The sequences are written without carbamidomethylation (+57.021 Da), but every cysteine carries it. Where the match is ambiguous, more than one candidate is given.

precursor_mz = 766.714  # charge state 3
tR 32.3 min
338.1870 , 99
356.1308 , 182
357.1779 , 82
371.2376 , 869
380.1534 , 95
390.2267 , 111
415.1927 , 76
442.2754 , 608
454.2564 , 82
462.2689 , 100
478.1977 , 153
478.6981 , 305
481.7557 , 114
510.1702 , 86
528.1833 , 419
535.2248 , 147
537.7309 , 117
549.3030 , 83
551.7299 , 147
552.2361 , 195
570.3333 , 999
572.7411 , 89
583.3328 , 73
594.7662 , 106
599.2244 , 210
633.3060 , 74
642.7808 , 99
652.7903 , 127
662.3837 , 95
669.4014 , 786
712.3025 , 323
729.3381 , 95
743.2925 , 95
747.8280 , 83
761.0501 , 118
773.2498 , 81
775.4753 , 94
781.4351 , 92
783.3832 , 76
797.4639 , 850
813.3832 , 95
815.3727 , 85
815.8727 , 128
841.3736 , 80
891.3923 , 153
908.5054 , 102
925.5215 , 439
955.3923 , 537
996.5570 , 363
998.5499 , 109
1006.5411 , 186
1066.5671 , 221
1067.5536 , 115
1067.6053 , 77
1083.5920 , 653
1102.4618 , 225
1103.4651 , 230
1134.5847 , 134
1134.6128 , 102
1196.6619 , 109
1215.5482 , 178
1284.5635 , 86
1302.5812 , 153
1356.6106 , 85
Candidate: DM[+15.9949]HQALQDFLSAQQVQAPVR, probability 99%
Mods: oxidation on M2
Chemical formula: C98H156N30O32S
Calculated mass: 2297.1223 Da
Intensity explained: 75%
Bonds covered: 13 of 19
Peak labels: internal LQD at 357.18 | y3 at 371.24 | internal SAQQ at 415.19 | y4 at 442.28 | b8(2+) at 478.20 | b4-H2O at 510.17 | b4 at 528.18 | b5-CH4SO at 535.22 | b9(2+) at 551.73 | b9(2+)+i at 552.24 | y5 at 570.33 | b5 at 599.22 | b11-H2O(2+) at 642.78 | y6 at 669.40 | b6 at 712.30 | precursor-NH3(3+) at 761.05 | y7 at 797.46 | b14(2+) at 815.37 | b14(2+)+i at 815.87 | b8-CH4SO at 891.39 | y8-NH3 at 908.51 | y8 at 925.52 | b8 at 955.39 | y9 at 996.56 | y10-NH3 at 1066.57 | y10 at 1083.59 | b9 at 1102.46 | b9+i at 1103.47 | y11 at 1196.66 | b10 at 1215.55 | b11-H2O at 1284.56 | b11 at 1302.58 | b12-NH3 at 1356.61

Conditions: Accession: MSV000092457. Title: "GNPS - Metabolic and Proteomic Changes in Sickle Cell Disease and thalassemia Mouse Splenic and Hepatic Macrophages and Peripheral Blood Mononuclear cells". The sample was prepared from Mus musculus. Sample conditions: material: spleen macrophages; health: beta-thalassemia; genotype: Hbbth3/+ (heterozygous beta1/beta2 globin deletion). Enzymatic digestion was performed using trypsin. Instrument for these spectra: timsTOF Pro 2.